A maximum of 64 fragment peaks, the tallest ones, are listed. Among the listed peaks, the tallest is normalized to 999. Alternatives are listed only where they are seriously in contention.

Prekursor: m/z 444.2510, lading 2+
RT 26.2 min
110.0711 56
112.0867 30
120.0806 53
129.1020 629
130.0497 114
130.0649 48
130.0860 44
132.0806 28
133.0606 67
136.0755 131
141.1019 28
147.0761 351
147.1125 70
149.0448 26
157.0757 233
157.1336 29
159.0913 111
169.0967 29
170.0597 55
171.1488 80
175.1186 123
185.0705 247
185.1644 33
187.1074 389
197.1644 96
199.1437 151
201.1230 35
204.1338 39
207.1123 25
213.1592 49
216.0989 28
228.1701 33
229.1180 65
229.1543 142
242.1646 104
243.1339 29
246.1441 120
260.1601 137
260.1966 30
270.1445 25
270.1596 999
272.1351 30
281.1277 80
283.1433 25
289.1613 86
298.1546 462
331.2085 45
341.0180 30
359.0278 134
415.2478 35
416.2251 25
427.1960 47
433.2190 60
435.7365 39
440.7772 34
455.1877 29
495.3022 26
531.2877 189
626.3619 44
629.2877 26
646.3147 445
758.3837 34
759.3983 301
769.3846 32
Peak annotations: y1 +R at 175.1186, y2 +N at 289.1613, y4 +LE at 531.2877, y5 +D at 646.3147, y6 +I at 759.3983, y2-NH3 at 272.1351, y5-NH3 at 629.2877, precursor-NH3^2 at 435.7365, immonium R-NH3 at 112.0867
Assignment: KIDLENR (confidence 0.90); else KLDELNR (confidence 0.05)
Chemical formula: C37H66N12O13 | Share of listed intensity explained: 17% | Bond coverage: 5 of 6 | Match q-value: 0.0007 | Termini: one end was not made by the enzyme | Order taken from the database: L4-E5

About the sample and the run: The sample derives from Bos taurus. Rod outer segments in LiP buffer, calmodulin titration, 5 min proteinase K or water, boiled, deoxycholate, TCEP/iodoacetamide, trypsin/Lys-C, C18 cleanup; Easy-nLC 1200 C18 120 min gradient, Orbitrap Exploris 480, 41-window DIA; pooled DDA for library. Sample details: material: rod outer segment membranes. Protease for the digest: trypsin. These are HCD spectra acquired on Orbitrap Exploris 480.